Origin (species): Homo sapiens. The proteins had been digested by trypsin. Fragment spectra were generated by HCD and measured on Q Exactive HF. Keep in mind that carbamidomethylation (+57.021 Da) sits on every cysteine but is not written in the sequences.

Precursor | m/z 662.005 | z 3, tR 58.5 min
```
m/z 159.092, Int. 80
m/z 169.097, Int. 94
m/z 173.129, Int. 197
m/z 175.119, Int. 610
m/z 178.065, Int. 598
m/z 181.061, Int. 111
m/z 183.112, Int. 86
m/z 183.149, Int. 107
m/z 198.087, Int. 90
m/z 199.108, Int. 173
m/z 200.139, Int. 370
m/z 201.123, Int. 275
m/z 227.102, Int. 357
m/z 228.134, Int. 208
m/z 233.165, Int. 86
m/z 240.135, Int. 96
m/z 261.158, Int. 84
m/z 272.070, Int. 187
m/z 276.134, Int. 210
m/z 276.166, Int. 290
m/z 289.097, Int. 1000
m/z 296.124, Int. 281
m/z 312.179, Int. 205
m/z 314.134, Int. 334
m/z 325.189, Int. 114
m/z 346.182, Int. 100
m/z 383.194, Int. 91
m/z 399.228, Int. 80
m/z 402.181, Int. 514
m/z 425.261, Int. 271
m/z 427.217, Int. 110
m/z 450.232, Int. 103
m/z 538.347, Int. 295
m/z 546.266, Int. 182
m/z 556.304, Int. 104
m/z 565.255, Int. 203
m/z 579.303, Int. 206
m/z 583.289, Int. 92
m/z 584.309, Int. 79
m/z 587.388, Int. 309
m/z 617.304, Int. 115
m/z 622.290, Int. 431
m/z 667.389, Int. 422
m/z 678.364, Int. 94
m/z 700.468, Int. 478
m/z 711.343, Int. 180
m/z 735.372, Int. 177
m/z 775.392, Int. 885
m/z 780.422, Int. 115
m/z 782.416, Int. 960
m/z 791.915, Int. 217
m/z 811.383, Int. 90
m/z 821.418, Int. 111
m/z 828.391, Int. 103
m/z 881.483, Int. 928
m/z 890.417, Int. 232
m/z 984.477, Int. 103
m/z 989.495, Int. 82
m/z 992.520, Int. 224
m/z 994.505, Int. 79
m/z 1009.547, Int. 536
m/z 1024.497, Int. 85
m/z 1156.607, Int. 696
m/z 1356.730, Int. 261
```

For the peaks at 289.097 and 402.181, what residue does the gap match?
Subtraction gives 113.084, which matches the residue mass of leucine or isoleucine (L/I) (113.084).

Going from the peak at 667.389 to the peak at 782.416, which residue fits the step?
A difference of 115.027 is observed; it matches aspartate (D), residue mass 115.027.

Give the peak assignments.
175.119,y1
312.179,y2
425.261,y3
538.347,y4
667.389,y5
782.416,y6
881.483,y7
1009.547,y8
1156.607,y9
1356.730,y11
791.915,y13(2+)
289.097,b2
402.181,b3
828.391,b7
325.189,y5-H2O(2+)
383.194,y6-NH3(2+)
992.520,y8-NH3
272.070,b2-NH3
173.129,internal-SI-CO
183.112,internal-SI-H2O
199.108,internal-PE-CO
200.139,internal-QV-CO
201.123,internal-SI
227.102,internal-PE
228.134,internal-QV
233.165,internal-IF-CO
261.158,internal-IF
276.134,internal-FQ
296.124,internal-PES-H2O
314.134,internal-PES
427.217,internal-LPES

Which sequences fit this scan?
CQLPESIFQVDELLHR
Probability: 99%

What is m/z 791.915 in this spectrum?
The signal at m/z 791.915 is annotated y13(2+): the last 13 residues (PESIFQVDELLHR), charge 2+.

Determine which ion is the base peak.
m/z 289.097 is b2: the first 2 residues (CQ), charge 1+.

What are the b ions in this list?
b2, b3 and b7.